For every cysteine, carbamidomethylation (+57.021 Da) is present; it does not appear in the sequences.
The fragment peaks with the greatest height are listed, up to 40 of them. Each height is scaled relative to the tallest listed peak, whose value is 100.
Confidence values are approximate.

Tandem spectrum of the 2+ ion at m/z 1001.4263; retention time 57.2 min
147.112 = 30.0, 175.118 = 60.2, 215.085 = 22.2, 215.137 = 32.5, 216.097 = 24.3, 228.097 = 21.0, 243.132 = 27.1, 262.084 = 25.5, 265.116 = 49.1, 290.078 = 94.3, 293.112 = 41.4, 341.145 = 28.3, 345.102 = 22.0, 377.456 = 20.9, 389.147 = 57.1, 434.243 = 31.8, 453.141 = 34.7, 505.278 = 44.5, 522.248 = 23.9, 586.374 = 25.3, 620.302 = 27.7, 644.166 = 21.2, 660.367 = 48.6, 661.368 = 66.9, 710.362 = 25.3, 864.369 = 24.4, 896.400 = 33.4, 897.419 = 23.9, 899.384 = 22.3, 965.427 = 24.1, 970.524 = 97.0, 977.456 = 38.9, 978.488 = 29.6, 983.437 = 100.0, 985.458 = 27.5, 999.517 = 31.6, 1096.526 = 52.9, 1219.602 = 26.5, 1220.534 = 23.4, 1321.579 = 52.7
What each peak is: 147.112 [y1] | 434.243 [y4] | 505.278 [y5] | 620.302 [y6] | 864.369 [y8] | 977.456 [y9] | 1220.534 [y11] | 1321.579 [y12] | 293.112 [b2] | 453.141 [b3] | 265.116 [a2] | 389.147 [int. CEV]
Candidate sequences:
- YECEVTNELEDDAGMVK, 99%
Modifications: only the fixed ones
Formula: C82H128N20O34S2
Bonds covered: 10 of 16
Protein match: Hyaluronan and proteoglycan link protein 4 (HAPLN4, Q86UW8)
Protein positions: 141-157
Taxon: Homo sapiens
Order not shown by the fragments: Y1-E2, E4-V5, N7-E8, E10-D11, G14-V16

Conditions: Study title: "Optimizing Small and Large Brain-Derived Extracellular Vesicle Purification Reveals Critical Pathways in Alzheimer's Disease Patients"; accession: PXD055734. This one is from Homo sapiens. Recorded for this sample: material: brain-derived extracellular vesicles (prefrontal cortex, post-mortem); clinical group: non-demented control; extract: enriched-small extracellular vesicles; brain dissociation enzyme: collagenase. Protease: trypsin. MS2 spectra: HCD, acquired on Q Exactive.